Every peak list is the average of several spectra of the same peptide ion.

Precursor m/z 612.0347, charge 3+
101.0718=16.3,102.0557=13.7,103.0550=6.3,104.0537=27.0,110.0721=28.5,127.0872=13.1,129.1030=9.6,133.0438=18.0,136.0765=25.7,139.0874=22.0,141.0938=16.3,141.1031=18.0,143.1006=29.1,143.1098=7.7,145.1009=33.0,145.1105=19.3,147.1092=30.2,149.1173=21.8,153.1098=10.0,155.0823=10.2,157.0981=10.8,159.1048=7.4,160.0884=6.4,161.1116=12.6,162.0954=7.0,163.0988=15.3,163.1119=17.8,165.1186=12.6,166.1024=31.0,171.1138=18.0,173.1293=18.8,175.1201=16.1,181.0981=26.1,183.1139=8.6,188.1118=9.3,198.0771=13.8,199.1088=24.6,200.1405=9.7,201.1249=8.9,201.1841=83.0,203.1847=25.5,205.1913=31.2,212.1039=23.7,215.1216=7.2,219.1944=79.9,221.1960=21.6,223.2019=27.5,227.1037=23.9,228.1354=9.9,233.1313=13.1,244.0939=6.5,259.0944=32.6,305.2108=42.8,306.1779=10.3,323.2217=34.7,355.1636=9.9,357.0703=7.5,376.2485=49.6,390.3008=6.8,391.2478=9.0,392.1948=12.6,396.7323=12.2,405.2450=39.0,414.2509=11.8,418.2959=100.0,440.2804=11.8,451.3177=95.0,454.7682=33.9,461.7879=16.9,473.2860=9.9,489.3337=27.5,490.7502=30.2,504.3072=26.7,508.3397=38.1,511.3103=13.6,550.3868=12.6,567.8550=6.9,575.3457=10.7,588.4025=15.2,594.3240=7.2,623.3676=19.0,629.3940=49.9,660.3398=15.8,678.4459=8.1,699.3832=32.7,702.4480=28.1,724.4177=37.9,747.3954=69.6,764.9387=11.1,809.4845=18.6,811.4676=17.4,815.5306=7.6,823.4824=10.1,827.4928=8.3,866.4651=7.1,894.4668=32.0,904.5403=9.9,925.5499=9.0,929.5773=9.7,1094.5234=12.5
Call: (+304.21)-LPNPTLAVTDGK(+304.21)
Estimated confidence: confident, 99%
Chemical formula: C68[13C]14H140N20[15N]2O24
Matched intensity: 21%
Backbone bonds with an ion: 8 of 11
Protein match: Protein YecM (yecM, P52007)
Order taken from the database: P2-N3, P4-T5, L6-A7
Ion assignments:
* 418.2959 = b1+
* 451.3177 = y1+
* 629.3940 = b3+
* 305.2108 = cleaved tag
* 508.3397 = y2+
* 724.4177 = y4+
* 504.3072 = y7++
* 623.3676 = y3+
* 809.4845 = b5-H2O+
* 823.4824 = y5+
* 827.4928 = b5+
* 390.3008 = a1+

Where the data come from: Species: Escherichia coli. Peptide fragmentation: HCD.